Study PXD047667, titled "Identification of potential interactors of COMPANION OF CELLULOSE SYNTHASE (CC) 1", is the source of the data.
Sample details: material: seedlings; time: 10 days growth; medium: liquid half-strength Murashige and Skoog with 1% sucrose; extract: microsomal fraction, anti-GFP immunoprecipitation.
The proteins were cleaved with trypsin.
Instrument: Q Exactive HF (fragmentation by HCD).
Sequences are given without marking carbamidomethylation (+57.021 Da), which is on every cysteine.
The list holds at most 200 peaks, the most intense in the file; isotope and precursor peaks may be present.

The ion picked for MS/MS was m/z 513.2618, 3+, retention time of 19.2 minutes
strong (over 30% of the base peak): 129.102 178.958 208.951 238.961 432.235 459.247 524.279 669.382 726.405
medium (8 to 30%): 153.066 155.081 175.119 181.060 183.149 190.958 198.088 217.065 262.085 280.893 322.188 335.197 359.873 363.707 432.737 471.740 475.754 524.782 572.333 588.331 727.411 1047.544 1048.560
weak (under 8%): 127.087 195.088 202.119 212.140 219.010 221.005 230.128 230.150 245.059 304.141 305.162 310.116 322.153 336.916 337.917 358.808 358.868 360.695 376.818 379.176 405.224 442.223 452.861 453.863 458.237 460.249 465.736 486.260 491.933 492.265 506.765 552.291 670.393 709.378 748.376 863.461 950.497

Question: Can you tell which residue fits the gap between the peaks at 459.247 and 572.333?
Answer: Between the peaks lies a gap of 113.086, matching leucine or isoleucine (L/I), for which the residue mass is 113.084.

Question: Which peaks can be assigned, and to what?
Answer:
mz,ion
726.405,y_6
524.279,y_9++
669.382,y_5
432.235,y_7++
459.247,y_3
1047.544,y_9
175.119,y_1
363.707,y_6++
322.188,y_2
572.333,y_4
524.782,y_9++ M+1
475.754,y_8++
155.081,internal GP
335.197,y_5++
198.088,b_2-CH4SO
588.331,y_10++
262.085,b_2
727.411,y_6 M+1
432.737,y_7++ M+1
950.497,y_8
304.141,internal PSH-H2O
709.378,y_6-NH3
245.059,b_2-NH3
127.087,internal GP-CO
405.224,internal HGPI
212.140,internal TK-H2O
863.461,y_7
442.223,y_3-NH3
748.376,b_7-CH4SO
460.249,y_3 M+1
492.265,parent-CH4SO+++ M+1
195.088,internal HG
322.153,internal PSH
230.150,internal TK
491.933,parent-CH4SO+++
230.128,y_3++
305.162,y_2-NH3
379.176,internal PSHG

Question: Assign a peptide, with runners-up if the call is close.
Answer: M[+15.9949]NTKPSHGPIHFR (prob. 99%)

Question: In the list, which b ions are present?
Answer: b2.

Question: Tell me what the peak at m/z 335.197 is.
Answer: m/z 335.197 is identified as y_5++, representing the last 5 residues (PIHFR), charge 2+.